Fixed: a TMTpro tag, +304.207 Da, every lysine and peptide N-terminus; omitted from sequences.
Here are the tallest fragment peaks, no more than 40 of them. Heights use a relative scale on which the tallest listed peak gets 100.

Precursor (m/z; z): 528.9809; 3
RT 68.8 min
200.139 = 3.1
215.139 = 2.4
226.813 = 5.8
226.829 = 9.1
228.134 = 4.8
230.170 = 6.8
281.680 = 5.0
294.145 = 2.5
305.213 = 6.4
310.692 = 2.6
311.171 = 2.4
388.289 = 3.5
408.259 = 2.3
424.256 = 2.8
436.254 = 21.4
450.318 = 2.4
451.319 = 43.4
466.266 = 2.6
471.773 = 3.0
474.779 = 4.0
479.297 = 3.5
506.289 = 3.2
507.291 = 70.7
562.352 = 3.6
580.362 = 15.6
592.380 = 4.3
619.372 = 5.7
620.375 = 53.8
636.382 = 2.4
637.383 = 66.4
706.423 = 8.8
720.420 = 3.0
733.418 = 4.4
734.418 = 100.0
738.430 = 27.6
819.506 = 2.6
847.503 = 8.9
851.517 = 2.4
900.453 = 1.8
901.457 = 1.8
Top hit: MALNLTGEK (near certain, 99%)
Modifications: only the fixed ones
Calculated mass: 1583.9202 Da
Share of listed intensity explained: 88%
Bonds covered: 8 of 8
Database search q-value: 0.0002
Residues the ladder does not order: none
Peaks accounted for:
ion	m/z
y1	451.319
y2	580.362
y3	637.383
y4	738.430
y5	851.517
b1	436.254
b2	507.291
b3	620.375
b4	734.418
b5	847.503
y2-H2O	562.352
y2-H2O^2+	281.680
y3-H2O	619.372
y4-H2O	720.420
a1	408.259
a2	479.297
a3	592.380
a4	706.423
a5	819.506
internal LN-CO	200.139
internal LT	215.139
internal LN	228.134
tag ion	305.213

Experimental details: Protease used: trypsin. The mass spectrometer was Orbitrap Fusion Lumos.